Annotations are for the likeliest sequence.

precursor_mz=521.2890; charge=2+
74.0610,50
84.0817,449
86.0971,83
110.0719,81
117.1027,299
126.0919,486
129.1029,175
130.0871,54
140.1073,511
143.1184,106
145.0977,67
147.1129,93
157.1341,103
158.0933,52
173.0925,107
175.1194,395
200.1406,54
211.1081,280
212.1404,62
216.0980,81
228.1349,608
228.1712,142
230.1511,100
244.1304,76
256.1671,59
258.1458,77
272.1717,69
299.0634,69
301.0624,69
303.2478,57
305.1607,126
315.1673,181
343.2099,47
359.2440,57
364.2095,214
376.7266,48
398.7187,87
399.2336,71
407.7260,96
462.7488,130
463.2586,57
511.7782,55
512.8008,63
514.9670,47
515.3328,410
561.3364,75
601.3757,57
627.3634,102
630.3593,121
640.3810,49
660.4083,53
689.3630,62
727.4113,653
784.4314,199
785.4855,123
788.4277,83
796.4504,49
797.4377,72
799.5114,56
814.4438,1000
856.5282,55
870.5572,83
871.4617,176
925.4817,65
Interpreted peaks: y1 +R at 175.1194, y2 +K[+56.0262] at 359.2440, y4 +GV at 515.3328, y5 +D at 630.3593, y6 +P at 727.4113, y6++ at 364.2095, y7 +S at 814.4438, y7++ at 407.7260, b2 +VQ at 228.1349, b3 +S at 315.1673, y1-NH3 at 158.0933, y7-H2O++ at 398.7187, y8-NH3 at 925.4817, y8-H2O++ at 462.7488, b2-NH3 at 211.1081, a2 at 200.1406, int(QS) at 216.0980
Proposed peptide: VQSPDGVK[+56.0262]R
Conf.: good
Alternatives: n/a
Mods: propionylation on K8 | Formula: C44H76N14O15 | Theoretical neutral mass: 1040.5615 Da | Cleavages seen: 6 of 8 | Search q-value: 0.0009 | Taxon: Homo sapiens | Residues the ladder does not order: V1-Q2, G6-V7

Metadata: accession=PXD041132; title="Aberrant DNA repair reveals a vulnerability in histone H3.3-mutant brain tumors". Species of origin: Homo sapiens. Sample conditions: strain: U2OS; material: cells (histone gel bands from total extract). Proteins were proteolysed with trypsin. Note that the data were acquired on Q Exactive HF with HCD fragmentation.